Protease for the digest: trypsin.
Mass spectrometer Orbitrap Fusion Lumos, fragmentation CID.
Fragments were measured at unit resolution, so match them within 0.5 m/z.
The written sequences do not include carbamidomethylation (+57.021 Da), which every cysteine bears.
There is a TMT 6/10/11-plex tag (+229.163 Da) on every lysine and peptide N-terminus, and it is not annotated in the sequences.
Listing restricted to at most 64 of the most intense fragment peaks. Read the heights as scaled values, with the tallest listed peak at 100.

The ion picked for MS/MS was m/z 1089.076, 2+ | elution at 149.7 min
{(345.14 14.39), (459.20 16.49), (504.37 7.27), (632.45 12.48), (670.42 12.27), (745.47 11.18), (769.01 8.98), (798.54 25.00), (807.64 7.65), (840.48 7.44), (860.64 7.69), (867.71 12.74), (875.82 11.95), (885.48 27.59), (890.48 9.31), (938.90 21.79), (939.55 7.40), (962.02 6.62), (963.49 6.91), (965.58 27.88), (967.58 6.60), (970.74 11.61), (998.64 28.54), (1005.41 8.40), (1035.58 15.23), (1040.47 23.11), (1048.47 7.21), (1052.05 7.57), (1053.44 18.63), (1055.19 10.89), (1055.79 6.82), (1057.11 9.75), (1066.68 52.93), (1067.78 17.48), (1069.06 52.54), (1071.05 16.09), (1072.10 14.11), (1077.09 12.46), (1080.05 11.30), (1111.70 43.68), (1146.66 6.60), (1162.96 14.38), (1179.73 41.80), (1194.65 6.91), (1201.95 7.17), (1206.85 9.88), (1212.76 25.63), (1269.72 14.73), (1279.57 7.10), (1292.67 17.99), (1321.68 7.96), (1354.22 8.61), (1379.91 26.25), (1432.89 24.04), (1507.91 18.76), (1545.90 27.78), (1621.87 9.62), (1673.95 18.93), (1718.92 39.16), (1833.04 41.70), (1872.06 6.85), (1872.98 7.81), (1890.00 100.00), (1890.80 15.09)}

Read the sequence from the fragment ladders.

For precursor m/z 1089.076 and charge 2+: neutral mass 2176.137 Da.

y-ion series, C-terminus onward, starting at 19.018 (water plus a proton):
y? 504.37: +485.35 = a gap that fits K(+229.16) + Q (order open)
y? 632.45: +128.08 = Q
y? 745.47: +113.02 = L/I
y? 965.58: +220.11 = a gap that fits G + Y (order open)
y? 1066.68: +101.10 = T
y? 1179.73: +113.05 = L/I
y? 1292.67: +112.94 = L/I
y? 1379.91: +87.24 = S
y? 1507.91: +128.00 = Q
y? 1621.87: +113.96 = N
y? 1718.92: +97.05 = P
y? 1833.04: +114.12 = N
Remaining mass between the last y ion and MH+: 344.10 = D with the terminal +229.16

Series: b; read from: N-terminus; start: a proton (1.007):
b1 345.14: +344.13 = D with the terminal +229.16
b2 459.20: +114.06 = N
b4 670.42: +211.22 = a gap that fits N + P (order open)
b5 798.54: +128.12 = Q
b6 885.48: +86.94 = S
b7 998.64: +113.16 = L/I
b8 1111.70: +113.06 = L/I
b9 1212.76: +101.06 = T
b10 1269.72: +56.96 = G
b11 1432.89: +163.17 = Y
b12 1545.90: +113.01 = L/I
b13 1673.95: +128.05 = Q
b15 1890.00: +216.05 = a gap that fits D + T, or E + S (order open)
Difference between MH+ less water and the last b ion: 269.13 = a gap that fits L/I + R (order open)

These singly charged ions give only part of the sequence: DNPNQSLLTGYLQ<gap 216.05><gap 269.13>. Any L could be I.

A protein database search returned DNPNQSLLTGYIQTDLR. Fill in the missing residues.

TD accounts for the 216.05 gap (calc. 216.075).
LR accounts for the 269.13 gap (calc. 269.185).
Calculated mass 2176.133 Da; observed 2176.137 Da.

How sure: 99%
Interpreted peaks: b1 at 345.14, b2 at 459.20, y4 at 504.37, y5 at 632.45, b4 at 670.42, y6 at 745.47, b5 at 798.54, b6 at 885.48, y7-H2O at 890.48, y8 at 965.58, b7 at 998.64, y9 at 1066.68, y9 iso1 at 1067.78, precursor-H2O 2+ at 1080.05, b8 at 1111.70, y10 at 1179.73, b9-H2O at 1194.65, b9 at 1212.76, b10 at 1269.72, y11 at 1292.67, y12 at 1379.91, b11 at 1432.89, y13 at 1507.91, b12 at 1545.90, y14 at 1621.87, b13 at 1673.95, y15 at 1718.92, y16 at 1833.04, b15-H2O at 1872.06, b15 at 1890.00